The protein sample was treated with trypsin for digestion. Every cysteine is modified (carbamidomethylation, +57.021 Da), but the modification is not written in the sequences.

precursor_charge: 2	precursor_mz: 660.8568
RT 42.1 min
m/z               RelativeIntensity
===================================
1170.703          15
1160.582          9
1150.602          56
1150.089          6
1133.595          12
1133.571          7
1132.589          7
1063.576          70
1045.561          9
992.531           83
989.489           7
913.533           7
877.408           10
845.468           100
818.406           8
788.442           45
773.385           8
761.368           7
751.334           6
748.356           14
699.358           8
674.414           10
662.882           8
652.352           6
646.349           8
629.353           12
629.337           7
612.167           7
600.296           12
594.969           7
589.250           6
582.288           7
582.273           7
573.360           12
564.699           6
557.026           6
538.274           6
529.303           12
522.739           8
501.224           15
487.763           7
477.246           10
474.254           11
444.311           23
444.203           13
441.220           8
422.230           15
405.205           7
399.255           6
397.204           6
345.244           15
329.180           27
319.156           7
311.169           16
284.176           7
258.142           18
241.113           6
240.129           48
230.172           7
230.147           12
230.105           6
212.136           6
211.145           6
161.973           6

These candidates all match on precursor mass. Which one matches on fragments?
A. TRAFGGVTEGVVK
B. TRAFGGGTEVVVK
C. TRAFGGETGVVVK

Pick B, TRAFGGGTEVVVK. Per candidate, the matched b and y ions number 6 for A, 10 for B and 8 for C.

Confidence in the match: confident
Labelled peaks: 345.244 y3+; 444.311 y4+; 487.763 y10-H2O++; 538.274 b11++; 573.360 y5+; 652.352 precursor-NH3++; 674.414 y6+; 748.356 b8+; 788.442 y8+; 845.468 y9+; 877.408 b9+; 992.531 y10+; 1045.561 y11-H2O+; 1063.576 y11+